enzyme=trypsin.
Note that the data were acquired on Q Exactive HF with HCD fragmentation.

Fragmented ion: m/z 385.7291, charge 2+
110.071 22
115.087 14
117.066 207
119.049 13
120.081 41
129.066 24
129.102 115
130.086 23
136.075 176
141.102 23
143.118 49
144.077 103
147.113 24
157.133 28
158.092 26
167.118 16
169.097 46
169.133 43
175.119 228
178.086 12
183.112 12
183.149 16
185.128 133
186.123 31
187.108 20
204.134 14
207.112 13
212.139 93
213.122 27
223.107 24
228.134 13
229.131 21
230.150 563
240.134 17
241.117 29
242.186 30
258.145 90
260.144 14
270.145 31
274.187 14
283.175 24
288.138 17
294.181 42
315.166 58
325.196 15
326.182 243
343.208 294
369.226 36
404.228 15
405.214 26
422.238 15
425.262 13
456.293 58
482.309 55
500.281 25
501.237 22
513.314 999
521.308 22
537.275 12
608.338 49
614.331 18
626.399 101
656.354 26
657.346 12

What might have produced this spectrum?
- [Carbamidomethyl]-SLGIPAR (fairly high, 85%)
- none of these (very low, 15%)

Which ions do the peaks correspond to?
  117.066 a1
  141.102 internal PA-CO
  158.092 y1-NH3
  169.097 internal PA
  175.119 y1
  229.131 y2-NH3
  230.150 a2
  240.134 b2-H2O
  258.145 b2
  315.166 b3
  325.196 y3-H2O
  326.182 y3-NH3
  343.208 y3
  456.293 y4
  513.314 y5
  626.399 y6

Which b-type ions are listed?
b2 and b3.

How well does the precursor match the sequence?
Error -1.3 ppm vs. calculated m/z 385.7296.

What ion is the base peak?
At m/z 513.314 the ion is y5, which denotes the last 5 residues (GIPAR), charge 1+.

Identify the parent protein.
protein-glutamine gamma-glutamyltransferase (TGM3, F6YMM5), residues 287 to 293 (other genes whose proteins hold it: 1).